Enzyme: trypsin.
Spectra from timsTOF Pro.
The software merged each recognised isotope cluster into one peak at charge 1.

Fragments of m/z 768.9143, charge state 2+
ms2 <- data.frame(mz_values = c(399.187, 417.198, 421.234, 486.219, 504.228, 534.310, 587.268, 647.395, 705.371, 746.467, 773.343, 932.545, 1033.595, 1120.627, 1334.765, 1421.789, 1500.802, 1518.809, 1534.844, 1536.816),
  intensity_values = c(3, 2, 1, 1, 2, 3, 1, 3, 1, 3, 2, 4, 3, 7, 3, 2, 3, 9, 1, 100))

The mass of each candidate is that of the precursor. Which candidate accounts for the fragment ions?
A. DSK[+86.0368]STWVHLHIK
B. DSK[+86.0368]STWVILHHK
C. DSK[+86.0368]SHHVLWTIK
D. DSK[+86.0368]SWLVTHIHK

B, namely DSK[+86.0368]STWVILHHK. Matched fragment ions of the b and y series: 9 for A, 11 for B, 6 for C and 7 for D.

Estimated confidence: fairly high
Fragment assignments:
399.187	b3-H2O
417.198	b3
421.234	y3
486.219	b4-H2O
504.228	b4
534.310	y4
587.268	b5-H2O
647.395	y5
746.467	y6
773.343	b6-H2O
932.545	y7
1033.595	y8
1120.627	y9
1334.765	y10
1421.789	y11
1536.816	prec